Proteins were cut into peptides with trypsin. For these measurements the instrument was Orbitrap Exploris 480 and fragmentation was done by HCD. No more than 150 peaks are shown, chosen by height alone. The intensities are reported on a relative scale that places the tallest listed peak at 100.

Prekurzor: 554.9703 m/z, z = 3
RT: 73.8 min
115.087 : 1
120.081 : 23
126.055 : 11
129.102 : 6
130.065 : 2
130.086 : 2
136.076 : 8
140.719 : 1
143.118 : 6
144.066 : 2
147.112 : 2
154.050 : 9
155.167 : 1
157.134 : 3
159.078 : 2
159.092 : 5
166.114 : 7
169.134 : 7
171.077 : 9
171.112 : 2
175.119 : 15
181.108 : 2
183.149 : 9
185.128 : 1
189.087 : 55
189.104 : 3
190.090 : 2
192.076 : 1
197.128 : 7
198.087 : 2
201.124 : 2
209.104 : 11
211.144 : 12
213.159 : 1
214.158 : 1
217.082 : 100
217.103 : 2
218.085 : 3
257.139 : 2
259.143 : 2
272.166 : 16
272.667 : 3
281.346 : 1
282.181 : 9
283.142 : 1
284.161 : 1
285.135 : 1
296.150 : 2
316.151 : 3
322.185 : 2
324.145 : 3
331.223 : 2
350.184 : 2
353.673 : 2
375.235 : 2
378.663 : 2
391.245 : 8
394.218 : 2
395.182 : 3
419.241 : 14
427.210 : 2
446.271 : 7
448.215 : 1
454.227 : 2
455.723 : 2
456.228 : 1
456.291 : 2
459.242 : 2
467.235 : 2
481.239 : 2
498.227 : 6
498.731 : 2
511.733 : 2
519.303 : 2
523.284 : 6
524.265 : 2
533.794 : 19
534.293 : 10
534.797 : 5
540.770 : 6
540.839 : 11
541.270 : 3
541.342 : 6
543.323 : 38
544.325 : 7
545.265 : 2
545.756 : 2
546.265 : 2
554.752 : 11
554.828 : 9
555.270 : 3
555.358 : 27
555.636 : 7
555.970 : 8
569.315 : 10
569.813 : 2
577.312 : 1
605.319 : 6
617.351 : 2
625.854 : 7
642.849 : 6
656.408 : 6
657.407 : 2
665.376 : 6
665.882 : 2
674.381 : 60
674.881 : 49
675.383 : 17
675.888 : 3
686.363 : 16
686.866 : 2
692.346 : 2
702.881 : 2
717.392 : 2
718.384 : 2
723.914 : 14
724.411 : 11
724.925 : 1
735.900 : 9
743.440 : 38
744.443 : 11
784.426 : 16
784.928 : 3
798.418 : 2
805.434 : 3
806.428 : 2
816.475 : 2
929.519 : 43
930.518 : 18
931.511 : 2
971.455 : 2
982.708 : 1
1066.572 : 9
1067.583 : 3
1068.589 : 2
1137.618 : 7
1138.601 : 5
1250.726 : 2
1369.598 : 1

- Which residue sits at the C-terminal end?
  R, arginine.

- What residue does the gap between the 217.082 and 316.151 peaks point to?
  The difference is 99.069, which corresponds to valine (V), residue mass 99.068.

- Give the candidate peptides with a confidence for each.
  * SEVPLAHWSLPAVTR 0.99

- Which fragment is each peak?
  143.118 (internal AV-CO); 157.134 (internal LA-CO); 159.092 (imm(W)); 169.134 (internal VP-CO); 171.112 (internal AV); 175.119 (y1); 181.108 (internal AH-CO); 183.149 (internal PL-CO); 185.128 (internal LA); 189.087 (a2); 190.090 (a2 13C); 197.128 (internal VP); 201.124 (internal SL); 209.104 (internal AH); 211.144 (internal PL); 217.082 (b2); 218.085 (b2 13C); 259.143 (y2-NH3); 272.166 (y5(2+)); 272.667 (y5(2+) 13C); 282.181 (internal PLA); 296.150 (internal HW-CO); 316.151 (b3); 322.185 (internal LAH); 324.145 (internal HW); 375.235 (y3); 395.182 (internal AHW); 419.241 (internal PLAH); 446.271 (y4); 524.265 (internal HWSL); 533.794 (y9(2+)); 534.293 (y9(2+) 13C); 534.797 (y9(2+) 13C2); 543.323 (y5); 544.325 (y5 13C); 569.315 (y10(2+)); 569.813 (y10(2+) 13C); 605.319 (internal PLAHW); 625.854 (y11(2+)); 656.408 (y6); 657.407 (y6 13C); 665.376 (y12-H2O(2+)); 665.882 (y12-H2O(2+) 13C); 674.381 (y12(2+)); 674.881 (y12(2+) 13C); 675.383 (y12(2+) 13C2); 675.888 (y12(2+) 13C3); 692.346 (internal PLAHWS); 723.914 (y13(2+)); 724.411 (y13(2+) 13C); 743.440 (y7); 744.443 (y7 13C); 929.519 (y8); 930.518 (y8 13C); 1066.572 (y9); 1067.583 (y9 13C); 1068.589 (y9 13C2); 1137.618 (y10)

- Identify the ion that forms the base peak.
  You are looking at b2 at m/z 217.082, which corresponds to the first 2 residues (SE), charge 1+.